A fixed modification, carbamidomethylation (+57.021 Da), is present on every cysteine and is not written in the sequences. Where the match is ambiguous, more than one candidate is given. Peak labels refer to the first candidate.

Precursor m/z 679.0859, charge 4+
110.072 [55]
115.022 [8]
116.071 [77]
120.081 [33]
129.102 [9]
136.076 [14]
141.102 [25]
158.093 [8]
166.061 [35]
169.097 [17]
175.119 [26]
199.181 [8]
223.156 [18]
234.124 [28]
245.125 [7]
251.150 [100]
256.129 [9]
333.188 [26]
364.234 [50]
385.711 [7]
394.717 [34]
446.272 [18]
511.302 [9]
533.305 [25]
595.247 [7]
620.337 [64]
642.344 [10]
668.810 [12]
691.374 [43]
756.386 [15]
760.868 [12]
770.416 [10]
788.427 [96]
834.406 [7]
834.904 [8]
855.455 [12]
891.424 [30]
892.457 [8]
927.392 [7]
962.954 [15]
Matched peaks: 175.119: y1+ +R, 333.188: y3+ +AS, 446.272: y4+ +L, 533.305: y5+ +S, 620.337: y6+ +S, 691.374: y7+ +A, 788.427: y8+ +P, 394.717: y8++, 251.150: b2+ +IH, 364.234: b3+ +L, 511.302: b4+ +F, 158.093: y1-NH3+, 245.125: y2-NH3+, 770.416: y8-H2O+, 385.711: y8-H2O++, 962.954: y19-NH3++, 223.156: a2+, 141.102: internal PA-CO, 169.097: internal PA, 256.129: internal PAS, 110.072: imm. H, 120.081: imm. F
Call: IHLFM[Oxidation]GGVGNDGHIAFNEPASSLASR
Probability: 0.50
Other contenders: IHLFMGGVGNDGH[Oxidation]IAFNEPASSLASR [0.35]
Precursor neutral mass: 2712.314 Da

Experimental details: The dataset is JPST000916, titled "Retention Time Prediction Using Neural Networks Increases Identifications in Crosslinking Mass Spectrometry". Species of origin: Escherichia coli. Enzyme used for proteolysis: trypsin. Instrument used: Q Exactive.